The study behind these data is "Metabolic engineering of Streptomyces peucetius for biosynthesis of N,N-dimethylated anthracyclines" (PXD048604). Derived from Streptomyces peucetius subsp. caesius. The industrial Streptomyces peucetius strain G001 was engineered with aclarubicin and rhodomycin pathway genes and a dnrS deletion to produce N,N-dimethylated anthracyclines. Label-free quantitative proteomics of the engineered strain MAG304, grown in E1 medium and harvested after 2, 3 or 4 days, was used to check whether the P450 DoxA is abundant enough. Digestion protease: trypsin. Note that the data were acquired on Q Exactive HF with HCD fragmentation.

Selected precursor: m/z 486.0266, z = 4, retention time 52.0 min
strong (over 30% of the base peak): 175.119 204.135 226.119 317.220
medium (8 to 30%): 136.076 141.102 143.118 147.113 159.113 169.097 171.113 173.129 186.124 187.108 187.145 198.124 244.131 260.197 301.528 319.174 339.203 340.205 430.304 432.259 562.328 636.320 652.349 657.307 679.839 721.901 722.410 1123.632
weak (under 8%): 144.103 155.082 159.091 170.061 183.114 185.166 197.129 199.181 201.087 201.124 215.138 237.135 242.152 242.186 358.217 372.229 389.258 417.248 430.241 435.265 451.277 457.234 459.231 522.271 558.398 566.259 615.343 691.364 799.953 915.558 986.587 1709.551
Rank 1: VDKGVGYVHAEIDKLLGK, probability 0.99
Formula: C88H145N23O26
Error: +2.2 ppm
Share of listed intensity explained: 32%
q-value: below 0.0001
Precursor neutral mass: 1940.077 Da
Stretches of unproven order: V1-K3, G4-V5, G6-V8, E11-D13
Explained peaks:
136.076 imm. Y
147.113 y1
159.113 y3²⁺
186.124 y2-H2O
187.108 a2
204.135 y2
317.220 y3
319.174 b9³⁺
430.304 y4
558.398 y5
562.328 y10²⁺
721.901 y13²⁺
799.953 y15²⁺
915.558 y8
986.587 y9
1123.632 y10